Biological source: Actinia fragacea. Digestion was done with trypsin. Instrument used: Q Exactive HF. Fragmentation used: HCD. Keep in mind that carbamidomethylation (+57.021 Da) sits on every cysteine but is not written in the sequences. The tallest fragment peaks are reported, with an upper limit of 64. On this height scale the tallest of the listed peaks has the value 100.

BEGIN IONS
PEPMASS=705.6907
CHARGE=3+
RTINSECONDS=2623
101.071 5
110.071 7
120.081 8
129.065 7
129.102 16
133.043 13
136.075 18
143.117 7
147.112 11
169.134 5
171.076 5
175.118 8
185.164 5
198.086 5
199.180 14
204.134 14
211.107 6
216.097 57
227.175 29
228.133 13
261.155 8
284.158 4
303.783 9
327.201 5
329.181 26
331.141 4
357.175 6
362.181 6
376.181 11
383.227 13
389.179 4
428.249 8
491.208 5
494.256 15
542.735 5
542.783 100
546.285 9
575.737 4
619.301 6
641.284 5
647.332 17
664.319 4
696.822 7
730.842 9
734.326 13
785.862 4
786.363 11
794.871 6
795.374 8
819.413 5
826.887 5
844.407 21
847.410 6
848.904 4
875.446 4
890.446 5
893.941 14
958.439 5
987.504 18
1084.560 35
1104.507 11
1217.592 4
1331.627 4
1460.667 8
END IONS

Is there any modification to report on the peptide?
No reportable modification.

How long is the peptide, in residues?
Residues: 19.

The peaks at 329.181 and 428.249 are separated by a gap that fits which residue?
Gap: 99.068 | Match: valine (V) | Residue mass: 99.068

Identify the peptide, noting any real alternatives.
TNLVVQENIEQLDKDGDGK
Probability correct: 0.99

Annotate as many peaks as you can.
mz,ion
101.071,immonium Q
129.102,y1-H2O
147.112,y1
198.086,b2-H2O
204.134,y2
216.097,b2
327.201,int(NLV)
329.181,b3
357.175,int(VQE)
376.181,y4
428.249,b4
491.208,y5
619.301,y6
730.842,y13++
734.326,y7
785.862,y14-H2O++
786.363,y14-NH3++
794.871,y14++
795.374,y14++ isotope
844.407,y15++
847.410,y8
890.446,b16-NH3++
893.941,y16++
958.439,y9-NH3
1104.507,y10
1217.592,y11
1331.627,y12
1460.667,y13

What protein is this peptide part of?
Reticulocalbin-3 (LOC116295890, A0A6P8HTJ0, Actinia tenebrosa), residues 192 to 210.

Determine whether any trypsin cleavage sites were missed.
The chain stayed uncut after K14, which makes 1.